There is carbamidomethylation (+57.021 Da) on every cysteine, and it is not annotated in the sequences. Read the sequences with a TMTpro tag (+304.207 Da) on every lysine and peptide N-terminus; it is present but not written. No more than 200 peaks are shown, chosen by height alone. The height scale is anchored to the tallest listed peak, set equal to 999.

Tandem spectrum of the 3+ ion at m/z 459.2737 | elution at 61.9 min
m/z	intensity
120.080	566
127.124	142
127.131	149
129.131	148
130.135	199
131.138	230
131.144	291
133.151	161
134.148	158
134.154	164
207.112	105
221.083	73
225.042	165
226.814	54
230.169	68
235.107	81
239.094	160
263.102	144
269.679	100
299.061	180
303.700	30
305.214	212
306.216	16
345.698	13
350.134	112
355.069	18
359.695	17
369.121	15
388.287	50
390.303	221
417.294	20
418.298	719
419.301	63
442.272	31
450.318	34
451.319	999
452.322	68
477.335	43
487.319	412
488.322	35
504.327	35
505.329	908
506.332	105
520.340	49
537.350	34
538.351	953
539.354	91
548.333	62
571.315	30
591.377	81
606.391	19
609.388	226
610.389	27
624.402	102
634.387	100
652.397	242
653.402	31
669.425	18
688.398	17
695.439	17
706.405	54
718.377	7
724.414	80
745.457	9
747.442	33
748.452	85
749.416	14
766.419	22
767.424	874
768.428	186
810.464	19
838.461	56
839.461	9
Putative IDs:
#1 ISFDASK | 98%
Formula: C50[13C]14H104N10[15N]4O18
Explained intensity: 88%
Bond coverage: 6 of 6
From protein: Flagellin (flaA, Q6MQQ2)
Residues: 160-166
Residues the ladder does not order: none
What each peak is:
120.080 → imm F
127.124 → reporter ion
127.131 → reporter ion
129.131 → reporter ion
130.135 → reporter ion
131.138 → reporter ion
131.144 → reporter ion
133.151 → reporter ion
134.148 → reporter ion
134.154 → reporter ion
207.112 → SF-28 internal
235.107 → SF internal
263.102 → FD internal
269.679 → y2(2+)
305.214 → whole tag
306.216 → whole tag 13C
350.134 → SFD internal
390.303 → a1
418.298 → b1
419.301 → b1 13C
451.319 → y1
452.322 → y1 13C
477.335 → a2
487.319 → b2-18
488.322 → b2-18 13C
505.329 → b2
506.332 → b2 13C
520.340 → y2-18
538.351 → y2
539.354 → y2 13C
591.377 → y3-18
609.388 → y3
610.389 → y3 13C
624.402 → a3
634.387 → b3-18
652.397 → b3
653.402 → b3 13C
706.405 → y4-18
724.414 → y4
749.416 → b4-18
767.424 → b4
768.428 → b4 13C
810.464 → a5
838.461 → b5
839.461 → b5 13C

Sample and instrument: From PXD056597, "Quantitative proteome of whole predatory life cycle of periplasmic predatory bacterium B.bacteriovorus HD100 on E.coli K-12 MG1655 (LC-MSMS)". Material from Bdellovibrio bacteriovorus HD100 was analysed. The sample: strain: HD100 and K-12 MG1655; material: cell pellet; genotype: wild type; medium: Ca/HEPES buffer. Proteins were proteolysed with trypsin. Mass spectrometer: Orbitrap Fusion Lumos.